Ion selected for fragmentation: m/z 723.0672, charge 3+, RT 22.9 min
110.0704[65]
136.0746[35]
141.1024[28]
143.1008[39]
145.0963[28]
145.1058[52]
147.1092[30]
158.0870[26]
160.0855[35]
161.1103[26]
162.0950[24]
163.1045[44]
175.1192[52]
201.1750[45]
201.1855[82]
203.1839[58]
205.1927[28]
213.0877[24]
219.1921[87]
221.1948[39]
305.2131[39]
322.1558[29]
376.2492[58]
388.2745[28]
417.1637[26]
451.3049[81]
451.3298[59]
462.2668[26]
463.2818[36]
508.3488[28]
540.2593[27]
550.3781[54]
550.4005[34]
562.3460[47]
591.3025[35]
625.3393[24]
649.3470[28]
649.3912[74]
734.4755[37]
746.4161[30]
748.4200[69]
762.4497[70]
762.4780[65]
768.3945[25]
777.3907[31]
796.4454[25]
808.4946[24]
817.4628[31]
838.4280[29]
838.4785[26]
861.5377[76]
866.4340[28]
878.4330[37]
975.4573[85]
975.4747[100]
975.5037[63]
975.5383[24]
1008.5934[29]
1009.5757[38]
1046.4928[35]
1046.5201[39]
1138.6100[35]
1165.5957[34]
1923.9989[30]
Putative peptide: K(+304.21)SEIVFIAPTGEEISSR
Probability: 98%
Modifications: an iTRAQ 8-plex tag on K1
Precursor error: -1.9 ppm
Bonds covered: 10 of 16
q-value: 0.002
Order taken from the database: K1-E3, T10-E12, I14-S16
Peaks accounted for: y1 175.1192 | whole tag 305.2131 | y4 462.2668 | y5 591.3025 | b3 649.3912 | a4 734.4755 | b4 762.4780 | b5 861.5377 | y8 878.4330 | y9 975.4747 | b6 1008.5934 | y10 1046.5201

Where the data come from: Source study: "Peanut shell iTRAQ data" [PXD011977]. The sample material stems from Arachis hypogaea. Experimental condition: run type: fraction series; material: shell; extract: high-pH reversed-phase peptide fraction; itraq channels: mixed treatment conditions. The digesting enzyme was trypsin. Run on TripleTOF 5600.